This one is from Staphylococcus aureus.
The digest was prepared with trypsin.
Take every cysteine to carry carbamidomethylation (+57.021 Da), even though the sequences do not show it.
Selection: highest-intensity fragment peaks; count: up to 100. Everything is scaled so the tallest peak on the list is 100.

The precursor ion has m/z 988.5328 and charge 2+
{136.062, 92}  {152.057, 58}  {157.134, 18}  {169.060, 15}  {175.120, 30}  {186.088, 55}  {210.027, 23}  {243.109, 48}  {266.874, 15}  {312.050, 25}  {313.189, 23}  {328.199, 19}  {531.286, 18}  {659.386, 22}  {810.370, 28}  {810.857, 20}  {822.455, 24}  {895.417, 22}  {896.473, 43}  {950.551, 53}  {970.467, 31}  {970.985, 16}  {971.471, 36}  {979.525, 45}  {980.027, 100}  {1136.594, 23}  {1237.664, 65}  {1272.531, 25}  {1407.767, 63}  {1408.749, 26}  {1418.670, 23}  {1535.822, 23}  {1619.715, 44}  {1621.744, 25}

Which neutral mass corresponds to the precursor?
1975.051 Da = 2 × (m/z − 1.00728).

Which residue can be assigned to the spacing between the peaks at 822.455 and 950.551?
The observed gap, 128.096, agrees with the residue mass of lysine (K), 128.095.

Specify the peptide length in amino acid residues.
The peptide has 17 residues.

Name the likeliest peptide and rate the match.
* ALQQQGLTADKYKENLR (prob. 0.99)

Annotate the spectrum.
175.120: y1, 531.286: y4, 659.386: y5, 822.455: y6, 950.551: y7, 1237.664: y10, 1407.767: y12, 1535.822: y13, 896.473: y15^2, 313.189: b3, 157.134: a2, 979.525: precursor-H2O^2, 980.027: precursor-NH3^2, 186.088: int QG

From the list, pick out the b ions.
b3.

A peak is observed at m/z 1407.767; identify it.
The signal at m/z 1407.767 corresponds to y12, namely the last 12 residues (GLTADKYKENLR), charge 1+.

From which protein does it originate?
Foldase protein PrsA (prsA, P60747), residues 101 to 117.